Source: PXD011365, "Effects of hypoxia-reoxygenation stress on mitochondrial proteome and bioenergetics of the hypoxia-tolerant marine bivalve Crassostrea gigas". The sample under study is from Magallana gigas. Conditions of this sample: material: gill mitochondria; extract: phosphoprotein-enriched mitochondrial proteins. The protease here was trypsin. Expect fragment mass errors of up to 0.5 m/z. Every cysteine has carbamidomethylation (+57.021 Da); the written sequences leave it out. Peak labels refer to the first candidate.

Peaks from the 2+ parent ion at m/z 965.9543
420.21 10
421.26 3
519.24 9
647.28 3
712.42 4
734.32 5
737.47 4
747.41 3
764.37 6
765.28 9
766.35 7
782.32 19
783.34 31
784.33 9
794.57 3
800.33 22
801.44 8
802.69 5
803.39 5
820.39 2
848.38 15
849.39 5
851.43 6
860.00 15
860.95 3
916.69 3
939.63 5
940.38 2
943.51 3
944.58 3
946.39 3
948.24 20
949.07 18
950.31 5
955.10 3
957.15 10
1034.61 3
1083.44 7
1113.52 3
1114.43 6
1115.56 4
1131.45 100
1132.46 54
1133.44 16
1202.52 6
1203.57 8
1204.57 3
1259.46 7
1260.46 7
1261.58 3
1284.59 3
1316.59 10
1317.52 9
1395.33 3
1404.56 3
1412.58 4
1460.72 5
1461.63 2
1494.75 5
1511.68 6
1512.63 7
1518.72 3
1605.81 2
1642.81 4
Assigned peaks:
420.21	y3
421.26	y3 M+1
519.24	y4
647.28	y5
712.42	b9-NH3
734.32	y6
782.32	b10-H2O
783.34	b10-NH3
784.33	b10-NH3 M+1
800.33	b10
801.44	b10 M+1
848.38	y7
849.39	y7 M+1
860.00	y18++
946.39	y8-NH3
957.15	parent-H2O++
1083.44	b13
1113.52	y10-H2O
1114.43	y10-NH3
1115.56	y10-NH3 M+1
1131.45	y10
1132.46	y10 M+1
1202.52	y11
1259.46	y12
1284.59	b15
1316.59	y13
1317.52	y13 M+1
1412.58	b16
1460.72	y15
1461.63	y15 M+1
1494.75	b17-NH3
1511.68	b17
1512.63	b17 M+1
1642.81	b18
Candidates, best first:
1. VLNSGGSGGAPADNSQVMNR (99%)
Chemical formula: C76H127N27O30S; Calculated mass: 1929.8963 Da; Cleavages seen: 12 of 19; Order taken from the database: V1-L2, N3-G5, G6-S7, P11-D13, N19-R20